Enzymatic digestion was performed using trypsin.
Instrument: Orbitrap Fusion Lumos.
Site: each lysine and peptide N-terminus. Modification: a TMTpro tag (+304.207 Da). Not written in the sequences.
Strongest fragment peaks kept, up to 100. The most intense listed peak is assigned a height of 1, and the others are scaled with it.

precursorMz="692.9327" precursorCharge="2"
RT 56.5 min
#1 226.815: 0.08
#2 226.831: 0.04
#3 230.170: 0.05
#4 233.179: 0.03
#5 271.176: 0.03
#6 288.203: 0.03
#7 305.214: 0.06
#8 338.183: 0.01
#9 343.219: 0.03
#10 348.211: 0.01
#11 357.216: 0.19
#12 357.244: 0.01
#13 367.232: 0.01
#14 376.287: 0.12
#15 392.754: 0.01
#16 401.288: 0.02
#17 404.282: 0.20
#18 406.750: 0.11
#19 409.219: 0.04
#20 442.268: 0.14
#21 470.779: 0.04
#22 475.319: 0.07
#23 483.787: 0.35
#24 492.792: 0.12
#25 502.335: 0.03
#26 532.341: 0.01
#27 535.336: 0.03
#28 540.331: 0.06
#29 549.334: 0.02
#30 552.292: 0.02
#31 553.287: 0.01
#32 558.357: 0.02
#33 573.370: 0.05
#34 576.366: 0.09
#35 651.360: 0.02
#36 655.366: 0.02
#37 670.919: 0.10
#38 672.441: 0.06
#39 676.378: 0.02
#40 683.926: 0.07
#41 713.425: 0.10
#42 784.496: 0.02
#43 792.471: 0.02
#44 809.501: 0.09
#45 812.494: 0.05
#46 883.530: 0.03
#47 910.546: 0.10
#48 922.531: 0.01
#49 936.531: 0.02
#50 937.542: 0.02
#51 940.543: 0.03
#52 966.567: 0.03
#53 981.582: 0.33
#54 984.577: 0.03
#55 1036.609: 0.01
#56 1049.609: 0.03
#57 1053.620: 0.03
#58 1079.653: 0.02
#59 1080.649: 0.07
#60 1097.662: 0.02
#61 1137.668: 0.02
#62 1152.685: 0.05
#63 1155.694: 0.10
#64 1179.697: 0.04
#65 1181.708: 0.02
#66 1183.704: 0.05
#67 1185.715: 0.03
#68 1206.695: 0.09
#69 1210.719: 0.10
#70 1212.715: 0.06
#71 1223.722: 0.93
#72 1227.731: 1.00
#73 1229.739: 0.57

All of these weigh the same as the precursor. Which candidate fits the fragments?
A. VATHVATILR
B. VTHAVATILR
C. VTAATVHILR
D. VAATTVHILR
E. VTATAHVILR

Candidate A, VATHVATILR. b and y ions matched: 20 for A, 16 for B, 10 for C, 10 for D and 10 for E.

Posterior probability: 99%
Matched peaks: b7-H2O(2+) = 483.787; y9 = 981.582; b1 = 404.282; b6(2+) = 442.268; a1 = 376.287; b7(2+) = 492.792; b5(2+) = 406.750; y8 = 910.546; b4 = 713.425; y7 = 809.501; b3 = 576.366; precursor-H2O(2+) = 683.926; b2 = 475.319; cleaved tag = 305.214; y6 = 672.441; b8-H2O(2+) = 540.331; b5 = 812.494; y5 = 573.370; internal-ATHV = 409.219; y2 = 288.203; y4 = 502.335; b7-H2O = 966.567; y2-NH3 = 271.176; b6 = 883.530; b7 = 984.577; b8-H2O = 1079.653; b8(2+) = 549.334; y3 = 401.288; a5 = 784.496; b3-H2O = 558.357; b8 = 1097.662; y7-NH3 = 792.471; internal-THV = 338.183